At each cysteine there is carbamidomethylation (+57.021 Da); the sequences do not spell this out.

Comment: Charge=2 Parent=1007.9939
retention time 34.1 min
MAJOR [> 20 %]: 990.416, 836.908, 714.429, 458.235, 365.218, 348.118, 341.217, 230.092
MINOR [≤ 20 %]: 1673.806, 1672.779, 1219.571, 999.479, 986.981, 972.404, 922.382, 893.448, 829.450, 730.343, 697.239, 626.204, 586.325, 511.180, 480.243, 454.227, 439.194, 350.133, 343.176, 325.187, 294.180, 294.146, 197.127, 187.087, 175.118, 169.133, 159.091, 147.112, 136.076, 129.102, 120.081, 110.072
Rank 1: (carb)-WLPVQESSTDDKKPGER [high]
PTMs: carbamylation on the N-terminus
Error: -1.2 ppm
Share of listed intensity explained: 36%
Source protein: Signal peptidase complex subunit 1 (SPCS1, Q9Y6A9)
Precursor neutral mass: 2013.973 Da
Order taken from the database: P3-D10, P14-E16
Annotated peaks: 175.118 y1 | 458.235 y4 | 586.325 y5 | 714.429 y6 | 829.450 y7 | 836.908 y15^2 | 893.448 y16^2 | 230.092 b1 | 343.176 b2 | 999.479 precursor-NH3^2 | 325.187 int PVQ | 454.227 int PVQE | 159.091 W immonium

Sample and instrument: The sample was obtained from Homo sapiens. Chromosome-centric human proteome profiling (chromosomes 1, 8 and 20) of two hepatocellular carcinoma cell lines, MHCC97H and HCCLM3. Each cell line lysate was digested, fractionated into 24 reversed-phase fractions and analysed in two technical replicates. Conditions of this sample: run type: fraction series; strain: HCCLM3; material: cells; health: hepatocellular carcinoma; method: Q Exactive, data-dependent LC-MS/MS. MS/MS fragmentation: HCD.